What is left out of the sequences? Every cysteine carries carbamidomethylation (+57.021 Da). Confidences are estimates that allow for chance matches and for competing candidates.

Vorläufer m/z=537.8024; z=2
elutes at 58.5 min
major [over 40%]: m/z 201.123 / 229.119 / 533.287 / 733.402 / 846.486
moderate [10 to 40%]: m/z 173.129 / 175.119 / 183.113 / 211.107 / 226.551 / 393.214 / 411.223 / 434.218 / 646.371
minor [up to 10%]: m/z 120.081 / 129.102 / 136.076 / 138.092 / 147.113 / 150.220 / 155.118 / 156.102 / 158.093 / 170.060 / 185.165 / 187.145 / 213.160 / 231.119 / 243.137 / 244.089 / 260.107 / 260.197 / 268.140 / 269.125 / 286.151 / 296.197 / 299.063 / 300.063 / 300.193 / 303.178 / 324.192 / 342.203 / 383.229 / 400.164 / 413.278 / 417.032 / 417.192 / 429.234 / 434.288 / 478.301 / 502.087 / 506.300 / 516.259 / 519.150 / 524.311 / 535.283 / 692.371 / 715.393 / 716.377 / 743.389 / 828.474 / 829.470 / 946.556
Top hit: EVLSIVMQR (confidence 0.99)
Modified residues: none
Molecular formula: C46H83N13O14S
Error: -0.1 ppm
Matched intensity: 79%
Bonds covered: 7 of 8
Fragment ions: {"y1-NH3": 158.093, "y1": 175.119, "VL-CO internal": 185.165, "a2": 201.123, "b2-H2O": 211.107, "VL internal": 213.160, "b2": 229.119, "MQ internal": 260.107, "y2-NH3": 286.151, "VLS internal": 300.193, "y2": 303.178, "b3-H2O": 324.192, "b3": 342.203, "b4-H2O": 411.223, "VLSI internal": 413.278, "y3-NH3": 417.192, "b4": 429.234, "y3": 434.218, "y4-NH3": 516.259, "b5-H2O": 524.311, "y4": 533.287, "y5": 646.371, "y6-H2O": 715.393, "y6-NH3": 716.377, "y6": 733.402, "y7-H2O": 828.474, "y7-H2O+i": 829.470, "y7": 846.486}

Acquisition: Taxon: Fomitopsis pinicola. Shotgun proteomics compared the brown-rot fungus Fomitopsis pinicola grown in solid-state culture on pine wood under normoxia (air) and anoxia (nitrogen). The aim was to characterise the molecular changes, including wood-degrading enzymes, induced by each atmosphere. Digestion was done with trypsin. Data were collected on Orbitrap Exploris 480.